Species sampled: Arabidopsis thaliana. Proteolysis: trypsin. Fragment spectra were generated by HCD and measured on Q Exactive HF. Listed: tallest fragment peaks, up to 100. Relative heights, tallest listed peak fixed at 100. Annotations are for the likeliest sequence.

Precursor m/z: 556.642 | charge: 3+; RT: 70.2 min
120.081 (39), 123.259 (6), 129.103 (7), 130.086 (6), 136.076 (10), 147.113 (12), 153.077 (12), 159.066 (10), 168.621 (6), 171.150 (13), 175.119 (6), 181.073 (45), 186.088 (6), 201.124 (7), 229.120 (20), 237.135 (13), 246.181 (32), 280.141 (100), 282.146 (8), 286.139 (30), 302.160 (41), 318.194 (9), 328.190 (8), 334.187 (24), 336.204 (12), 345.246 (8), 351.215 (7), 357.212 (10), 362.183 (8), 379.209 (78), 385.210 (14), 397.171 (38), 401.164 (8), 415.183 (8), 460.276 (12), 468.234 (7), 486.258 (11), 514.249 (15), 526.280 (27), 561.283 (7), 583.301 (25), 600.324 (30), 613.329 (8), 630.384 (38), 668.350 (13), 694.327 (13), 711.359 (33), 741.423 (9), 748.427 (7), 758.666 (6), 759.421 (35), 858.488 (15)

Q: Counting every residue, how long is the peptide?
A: Residues: 15.

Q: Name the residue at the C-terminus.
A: Lysine, written K.

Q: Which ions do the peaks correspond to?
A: y1 at 147.113 | y2 at 246.181 | y3 at 345.246 | y4 at 460.276 | y6 at 630.384 | y7 at 759.421 | y8 at 858.488 | b1 at 181.073 | b2 at 280.141 | b3 at 379.209 | b4 at 526.280 | b5 at 583.301 | b6 at 711.359 | y1-H2O at 129.103 | y1-NH3 at 130.086 | y7-H2O at 741.423 | b6-NH3 at 694.327 | a1 at 153.077 | a3 at 351.215 | int. GQ at 186.088 | int. VE-CO at 201.124 | int. VE at 229.120 | int. VEG at 286.139 | int. VVEG at 385.210 | int. EGLD at 415.183 | imm. F at 120.081

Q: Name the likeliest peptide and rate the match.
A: (carb)-HVVFGQVVEGLDVVK, probability 0.90

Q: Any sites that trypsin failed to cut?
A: Zero.

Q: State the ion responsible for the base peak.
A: m/z 280.141 is assigned as b2, that is, the first 2 residues (HV), charge 1+.

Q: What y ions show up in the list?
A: y1, y2, y3, y4, y6, y7 and y8.

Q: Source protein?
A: Peptidyl-prolyl cis-trans isomerase CYP19-2 (CYP19-2, Q9SKQ0), residues 134 to 148; number of other genes with the same peptide: 2.